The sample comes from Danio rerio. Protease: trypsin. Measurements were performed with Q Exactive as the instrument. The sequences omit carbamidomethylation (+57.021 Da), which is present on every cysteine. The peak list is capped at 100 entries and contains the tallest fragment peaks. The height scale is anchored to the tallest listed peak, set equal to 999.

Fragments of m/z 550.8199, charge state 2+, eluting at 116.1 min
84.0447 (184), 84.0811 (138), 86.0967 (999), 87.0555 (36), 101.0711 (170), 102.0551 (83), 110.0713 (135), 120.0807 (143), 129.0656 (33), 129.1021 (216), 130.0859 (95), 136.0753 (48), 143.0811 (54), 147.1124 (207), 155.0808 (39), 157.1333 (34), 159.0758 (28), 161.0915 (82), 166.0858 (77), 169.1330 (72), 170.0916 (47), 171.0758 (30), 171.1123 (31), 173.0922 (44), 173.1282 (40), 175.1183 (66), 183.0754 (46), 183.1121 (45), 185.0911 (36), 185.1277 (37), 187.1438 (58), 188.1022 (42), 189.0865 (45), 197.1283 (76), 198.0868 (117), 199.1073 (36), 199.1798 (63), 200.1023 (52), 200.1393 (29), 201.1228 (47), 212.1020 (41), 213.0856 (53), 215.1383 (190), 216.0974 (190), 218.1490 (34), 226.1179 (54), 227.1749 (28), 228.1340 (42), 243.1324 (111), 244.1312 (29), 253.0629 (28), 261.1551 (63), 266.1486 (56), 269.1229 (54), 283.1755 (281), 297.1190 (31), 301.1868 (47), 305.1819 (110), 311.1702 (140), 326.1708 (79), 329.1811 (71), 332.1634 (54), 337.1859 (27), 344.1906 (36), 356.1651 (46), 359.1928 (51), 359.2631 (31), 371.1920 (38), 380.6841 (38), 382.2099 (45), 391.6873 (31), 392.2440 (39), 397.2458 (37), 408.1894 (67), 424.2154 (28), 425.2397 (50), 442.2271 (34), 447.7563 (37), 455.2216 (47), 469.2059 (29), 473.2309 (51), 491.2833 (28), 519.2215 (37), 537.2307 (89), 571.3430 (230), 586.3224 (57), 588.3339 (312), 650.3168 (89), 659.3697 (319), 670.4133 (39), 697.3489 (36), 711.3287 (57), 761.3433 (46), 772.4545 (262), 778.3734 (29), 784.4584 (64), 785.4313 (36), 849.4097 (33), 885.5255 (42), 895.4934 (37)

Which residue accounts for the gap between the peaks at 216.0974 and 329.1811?
Observed 113.0837, residue mass 113.0841, matched to leucine or isoleucine (L/I).

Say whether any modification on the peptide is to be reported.
No modification to report.

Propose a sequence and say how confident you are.
GGTIIAPSVSAK (prob. 99%)

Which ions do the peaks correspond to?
{"84.0811": "Imm-K-NH3", "86.0967": "Imm-L/I", "87.0555": "a2", "129.1021": "y1-H2O", "130.0859": "y1-NH3", "147.1124": "y1", "188.1022": "a3", "198.0868": "b3-H2O", "200.1393": "y2-H2O", "201.1228": "y2-NH3", "216.0974": "b3", "218.1490": "y2", "301.1868": "a4", "305.1819": "y3", "311.1702": "b4-H2O", "329.1811": "b4", "371.1920": "int PSVS", "442.2271": "int PSVSA", "491.2833": "y5", "588.3339": "y6", "659.3697": "y7", "772.4545": "y8"}
Likely co-fragmented peptide: LEEAGGATAAQIEM(+15.99)NK, charge 3, m/z 550.27; its peaks: b2 243.1324, y2 261.1551, y3 408.1894, y4 537.2307, y5 650.3168, y6 778.3734, y7 849.4097